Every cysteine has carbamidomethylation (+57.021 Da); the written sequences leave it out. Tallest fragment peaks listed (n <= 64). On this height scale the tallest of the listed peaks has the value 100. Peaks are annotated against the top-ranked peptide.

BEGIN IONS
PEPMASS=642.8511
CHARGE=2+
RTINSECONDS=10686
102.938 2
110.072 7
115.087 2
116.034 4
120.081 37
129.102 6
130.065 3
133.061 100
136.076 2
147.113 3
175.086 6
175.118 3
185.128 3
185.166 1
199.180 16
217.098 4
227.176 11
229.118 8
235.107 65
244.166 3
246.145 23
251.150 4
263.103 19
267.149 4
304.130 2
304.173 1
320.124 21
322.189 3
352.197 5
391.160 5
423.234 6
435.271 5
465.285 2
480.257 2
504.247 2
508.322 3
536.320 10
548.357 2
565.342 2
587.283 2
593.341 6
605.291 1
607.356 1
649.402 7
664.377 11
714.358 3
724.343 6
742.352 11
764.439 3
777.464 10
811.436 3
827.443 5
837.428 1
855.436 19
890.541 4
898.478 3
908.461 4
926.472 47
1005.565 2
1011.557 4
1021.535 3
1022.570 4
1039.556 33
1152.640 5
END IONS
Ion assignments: 133.061 [y1 +N]; 246.145 [y2 +I]; 263.103 [b2 +DF]; 320.124 [b3 +G]; 391.160 [b4 +A]; 504.247 [b5 +L]; 605.291 [b6 +T]; 742.352 [b7 +H]; 855.436 [b8 +L]; 926.472 [b9 +A]; 1039.556 [b10 +L]; 1152.640 [b11 +I]; 116.034 [y1-NH3]; 229.118 [y2-NH3]; 1005.565 [y10-NH3]; 587.283 [b6-H2O]; 724.343 [b7-H2O]; 837.428 [b8-H2O]; 908.461 [b9-H2O]; 235.107 [a2]; 714.358 [a7]; 827.443 [a8]; 898.478 [a9]; 1011.557 [a10]; 185.128 [int AL]; 199.180 [int LI-CO]; 227.176 [int LI]; 251.150 [int HL]; 322.189 [int HLA]; 352.197 [int LTH]; 423.234 [int ALTH]; 435.271 [int HLAL]; 465.285 [int LTHL]; 110.072 [immonium H]; 120.081 [immonium F]
Assignment: DFGALTHLALIN
ID confidence: near certain
Other contenders: nothing close
Modifications: none; Formula: C59H93N15O17; Monoisotopic mass: 1283.6874 Da; Matched intensity: 81%; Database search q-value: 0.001; Protein: Serpin family I member 1 (SERPINI1, H0ZLE4); Protein's organism: Taeniopygia guttata; Measured neutral mass: 1283.688 Da; Termini: one end was not made by the enzyme; Stretches of unproven order: D1-F2

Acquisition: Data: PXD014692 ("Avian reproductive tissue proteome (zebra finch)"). Origin (species): Taeniopygia guttata. Recorded for this sample: run type: fraction series; extract: RIPA buffer protein extract, SDS-PAGE in-gel tryptic digest. Proteolytic enzyme: trypsin. Instrument and fragmentation method: Q Exactive, HCD.